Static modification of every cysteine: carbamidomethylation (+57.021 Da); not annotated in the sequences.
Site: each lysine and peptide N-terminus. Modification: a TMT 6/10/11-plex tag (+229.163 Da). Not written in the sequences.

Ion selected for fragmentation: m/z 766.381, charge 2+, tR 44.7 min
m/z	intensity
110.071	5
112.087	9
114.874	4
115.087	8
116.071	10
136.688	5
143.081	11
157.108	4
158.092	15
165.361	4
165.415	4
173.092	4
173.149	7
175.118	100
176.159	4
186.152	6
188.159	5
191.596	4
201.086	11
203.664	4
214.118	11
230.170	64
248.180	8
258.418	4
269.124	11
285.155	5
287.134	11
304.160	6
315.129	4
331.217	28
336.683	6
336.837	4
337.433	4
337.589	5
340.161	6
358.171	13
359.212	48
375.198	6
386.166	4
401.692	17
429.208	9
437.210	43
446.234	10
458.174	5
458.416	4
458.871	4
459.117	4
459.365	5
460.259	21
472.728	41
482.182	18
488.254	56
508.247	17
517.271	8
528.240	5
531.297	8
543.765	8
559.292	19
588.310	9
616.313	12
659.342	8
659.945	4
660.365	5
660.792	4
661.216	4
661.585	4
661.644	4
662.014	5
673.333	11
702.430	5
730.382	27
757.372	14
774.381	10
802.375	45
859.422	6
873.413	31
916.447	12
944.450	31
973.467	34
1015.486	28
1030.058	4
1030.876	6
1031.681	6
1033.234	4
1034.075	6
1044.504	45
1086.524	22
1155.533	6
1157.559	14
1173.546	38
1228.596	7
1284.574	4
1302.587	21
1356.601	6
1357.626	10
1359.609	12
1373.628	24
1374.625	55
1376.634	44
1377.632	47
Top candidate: EEAGGEAAAAAAER (confidence 99%)
Theoretical neutral mass: 1530.7477 Da | Bonds covered: 13 of 13 | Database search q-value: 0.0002 | Protein's organism: Mus musculus | Precursor neutral mass: 1530.747 Da | Stretches of unproven order: none
Identified fragments:
112.09 immonium R-17
115.09 internal-AA-28
143.08 internal-AA
157.11 y1-18
158.09 y1-17
173.09 internal-EA-28
175.12 y1
201.09 internal-EA
214.12 internal-AAA
230.17 cleaved tag
285.16 internal-AAAA
287.13 y2-17
304.16 y2
315.13 internal-EAGG
331.22 a1
358.17 y3-17
359.21 b1
375.20 y3
429.21 y4-17
446.23 y4
460.26 a2
488.25 b2
517.27 y5
531.30 a3
559.29 b3
588.31 y6
616.31 b4
659.34 y7
673.33 b5
730.38 y8
757.37 precursor-18^2
774.38 a6
802.38 b6
859.42 y9
873.41 b7
916.45 y10
944.45 b8
973.47 y11
1015.49 b9
1044.50 y12
1086.52 b10
1155.53 y13-18
1157.56 b11
1173.55 y13
1228.60 b12

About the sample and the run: The biological source of the sample is Mus musculus. Sample details: material: primary lung fibroblasts; tmt channels: control, hypoosmotic, hyperosmotic, low temperature, high temperature (duplicates) mixed in one run. The digesting enzyme was trypsin. Data were collected with HCD fragmentation on Q Exactive.